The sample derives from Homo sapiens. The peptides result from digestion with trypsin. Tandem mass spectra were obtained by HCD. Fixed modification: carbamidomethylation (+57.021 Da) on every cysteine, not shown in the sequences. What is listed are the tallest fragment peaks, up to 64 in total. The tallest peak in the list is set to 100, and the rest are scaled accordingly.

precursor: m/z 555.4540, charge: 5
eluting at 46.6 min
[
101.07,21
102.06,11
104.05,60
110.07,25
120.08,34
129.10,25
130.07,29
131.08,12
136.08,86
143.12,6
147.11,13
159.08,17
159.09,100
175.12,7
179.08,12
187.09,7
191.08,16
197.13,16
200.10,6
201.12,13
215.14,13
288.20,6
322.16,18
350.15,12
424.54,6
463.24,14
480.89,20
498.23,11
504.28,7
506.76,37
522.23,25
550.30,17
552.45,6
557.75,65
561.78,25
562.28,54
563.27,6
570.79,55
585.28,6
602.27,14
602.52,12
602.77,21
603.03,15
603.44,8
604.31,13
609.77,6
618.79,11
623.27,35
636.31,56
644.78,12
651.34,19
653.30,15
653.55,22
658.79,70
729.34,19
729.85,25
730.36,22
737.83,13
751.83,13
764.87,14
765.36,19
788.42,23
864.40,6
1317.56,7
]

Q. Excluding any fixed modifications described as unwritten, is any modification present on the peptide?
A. Modifications to report: none.

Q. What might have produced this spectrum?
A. {"YWQHYHQAMAWMQSHHNAYRK": "99%"}

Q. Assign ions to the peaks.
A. 147.11 is y1, 788.42 is y6, 463.24 is y7(2+), 506.76 is y8(2+), 570.79 is y9(2+), 636.31 is y10(2+), 424.54 is y10(3+), 729.34 is y11(2+), 764.87 is y12(2+), 350.15 is b2, 522.23 is b7(2+), 557.75 is b8(2+), 623.27 is b9(2+), 658.79 is b10(2+), 751.83 is b11(2+), 129.10 is y1-H2O, 561.78 is y9-H2O(2+), 562.28 is y9-NH3(2+), 322.16 is a2, 200.10 is int. QA, 101.07 is immonium Q, 104.05 is immonium M, 110.07 is immonium H, 136.08 is immonium Y, 159.09 is immonium W, 729.85 is y11(2+)+i, 765.36 is y12(2+)+i

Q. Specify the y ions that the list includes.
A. y1, y6, y7, y8, y9, y10, y11 and y12.

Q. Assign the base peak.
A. That peak, m/z 159.09, is immonium W: the immonium ion of tryptophan.

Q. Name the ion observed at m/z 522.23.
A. At m/z 522.23 the ion is b7(2+), which denotes the first 7 residues (YWQHYHQ), charge 2+.

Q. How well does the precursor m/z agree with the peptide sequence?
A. The theoretical value, m/z 555.4541, yields a relative error of -0.1 ppm.